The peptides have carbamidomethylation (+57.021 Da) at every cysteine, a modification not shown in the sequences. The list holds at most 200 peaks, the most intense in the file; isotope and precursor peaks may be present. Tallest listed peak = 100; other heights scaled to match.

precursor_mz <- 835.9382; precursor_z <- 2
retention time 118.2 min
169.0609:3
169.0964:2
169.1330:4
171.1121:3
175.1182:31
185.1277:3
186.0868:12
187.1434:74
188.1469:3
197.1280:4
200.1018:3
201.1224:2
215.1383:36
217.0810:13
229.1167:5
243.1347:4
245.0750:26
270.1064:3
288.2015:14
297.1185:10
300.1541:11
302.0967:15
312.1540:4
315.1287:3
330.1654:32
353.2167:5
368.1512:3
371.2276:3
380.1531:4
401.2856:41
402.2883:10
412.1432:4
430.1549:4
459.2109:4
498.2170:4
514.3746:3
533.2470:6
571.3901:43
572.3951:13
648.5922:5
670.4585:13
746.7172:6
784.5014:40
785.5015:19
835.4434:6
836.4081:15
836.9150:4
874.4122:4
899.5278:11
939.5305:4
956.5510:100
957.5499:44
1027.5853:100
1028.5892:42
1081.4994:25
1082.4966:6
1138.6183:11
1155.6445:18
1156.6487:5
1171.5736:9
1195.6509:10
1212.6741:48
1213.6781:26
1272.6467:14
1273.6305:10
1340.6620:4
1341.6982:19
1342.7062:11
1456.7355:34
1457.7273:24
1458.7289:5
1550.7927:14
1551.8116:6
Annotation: {"175.1182": "y1 +R", "288.2015": "y2 +I", "401.2856": "y3 +L", "514.3746": "y4 +I", "571.3901": "y5 +G", "670.4585": "y6 +V", "784.5014": "y7 +N", "899.5278": "y8 +D", "956.5510": "y9 +G", "1027.5853": "y10 +A", "1155.6445": "y11 +Q", "1212.6741": "y12 +G", "1341.6982": "y13 +E", "1456.7355": "y14 +D", "215.1383": "b2 +TL", "330.1654": "b3 +D", "459.2109": "b4 +E", "939.5305": "y9-17", "1138.6183": "y11-17", "197.1280": "b2-18", "312.1540": "b3-18", "498.2170": "b5-18", "187.1434": "a2", "171.1121": "GI internal", "186.0868": "GQ internal", "200.1018": "QA internal", "201.1224": "LD-28 internal", "217.0810": "DE-28 internal", "229.1167": "LD internal", "245.0750": "DE internal", "297.1185": "EGQ-18 internal", "302.0967": "DEG internal", "315.1287": "EGQ internal", "430.1549": "DEGQ internal", "188.1469": "a2 iso1", "402.2883": "y3 iso1", "572.3951": "y5 iso1", "785.5015": "y7 iso1", "957.5499": "y9 iso1", "1028.5892": "y10 iso1", "1156.6487": "y11 iso1", "1213.6781": "y12 iso1", "1342.7062": "y13 iso1", "1457.7273": "y14 iso1", "1458.7289": "y14 iso2"}
Potential peptides:
#1 TLDEGQAGDNVGILIR (high, 99%)
Modifications: none; Formula: C70H119N21O26; Calculated mass: 1669.8635 Da; Error: -1.0 ppm; Bond coverage: 14 of 15; Measured neutral mass: 1669.862 Da

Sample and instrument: Sample conditions: organism: marine phytoplankton community (marine metagenome); material: seawater particulate biomass on GFF filter; setting: coastal Antarctic surface ocean, shipboard incubation. The protease used was trypsin. Data acquired on Orbitrap Fusion.